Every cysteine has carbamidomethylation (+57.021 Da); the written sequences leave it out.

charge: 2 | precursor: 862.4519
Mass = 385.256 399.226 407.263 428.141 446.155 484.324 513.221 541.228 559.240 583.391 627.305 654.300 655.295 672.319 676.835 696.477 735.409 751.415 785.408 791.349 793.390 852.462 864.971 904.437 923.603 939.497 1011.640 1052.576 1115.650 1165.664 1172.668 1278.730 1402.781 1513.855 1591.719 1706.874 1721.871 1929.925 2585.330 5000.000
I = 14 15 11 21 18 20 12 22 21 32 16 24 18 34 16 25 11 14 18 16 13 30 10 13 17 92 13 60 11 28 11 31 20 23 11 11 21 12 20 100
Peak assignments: y3 (407.263), b4-H2O (428.141), b4 (446.155), b5-H2O (541.228), b5 (559.240), b6-H2O (654.300), b6-NH3 (655.295), b6 (672.319), y6 (751.415), b7 (785.408), y7 (852.462), y8 (939.497), y9 (1052.576), y10 (1165.664), y11 (1278.730)
Leading candidate: ENSDLLLSTMNVFIK, 0.99
Calculated mass: 1722.8862 Da | Bond coverage: 7 of 14 | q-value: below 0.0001 | Precursor neutral mass: 1722.889 Da

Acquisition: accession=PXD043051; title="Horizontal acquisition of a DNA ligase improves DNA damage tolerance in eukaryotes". The sample is from Adineta vaga. Conditions of this sample: material: whole animal soluble protein extract. The proteins had been digested by trypsin. Instrument: timsTOF Pro.